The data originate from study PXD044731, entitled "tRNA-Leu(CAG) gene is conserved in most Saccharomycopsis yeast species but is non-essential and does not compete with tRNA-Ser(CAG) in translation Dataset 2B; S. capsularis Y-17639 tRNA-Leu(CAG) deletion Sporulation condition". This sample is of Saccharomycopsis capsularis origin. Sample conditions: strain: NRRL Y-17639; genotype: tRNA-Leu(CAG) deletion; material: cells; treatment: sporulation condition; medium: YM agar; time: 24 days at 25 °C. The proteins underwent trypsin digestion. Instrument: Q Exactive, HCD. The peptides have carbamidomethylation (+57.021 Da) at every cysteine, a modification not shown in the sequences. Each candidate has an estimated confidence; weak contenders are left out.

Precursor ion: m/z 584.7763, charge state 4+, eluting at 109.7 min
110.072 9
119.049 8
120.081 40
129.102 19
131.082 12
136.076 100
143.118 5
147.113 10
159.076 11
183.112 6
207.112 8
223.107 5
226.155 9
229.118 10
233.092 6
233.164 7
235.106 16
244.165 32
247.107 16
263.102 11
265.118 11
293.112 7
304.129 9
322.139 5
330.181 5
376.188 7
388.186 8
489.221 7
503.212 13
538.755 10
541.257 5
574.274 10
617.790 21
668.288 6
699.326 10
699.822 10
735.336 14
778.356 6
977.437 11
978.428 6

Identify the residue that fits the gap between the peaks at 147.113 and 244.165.
The two peaks differ by 97.052; this matches proline (P), residue mass 97.053.

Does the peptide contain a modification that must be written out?
No, nothing to report.

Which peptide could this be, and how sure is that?
1) EYLDFLSAYSAVNQGHCHPK (almost certain)

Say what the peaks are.
Imm-H: 110.072
Imm-F: 120.081
y1-H2O: 129.102
SA-CO internal: 131.082
Imm-Y: 136.076
y1: 147.113
SA internal: 159.076
AY-CO internal: 207.112
y2-H2O: 226.155
LD internal: 229.118
AY internal: 235.106
y2: 244.165
DF internal: 263.102
a2: 265.118
b2: 293.112
SAY-H2O internal: 304.129
SAY internal: 322.139
LDF internal: 376.188
b3-H2O: 388.186
y8 2+: 489.221
b4-H2O: 503.212
y9 2+: 538.755
y4: 541.257
y10 2+: 574.274
y11 2+: 617.790
b5: 668.288
y12 2+: 699.326
y12 2+ 13C: 699.822
y6: 735.336
y14 2+: 778.356
y8: 977.437
b17 2+: 978.428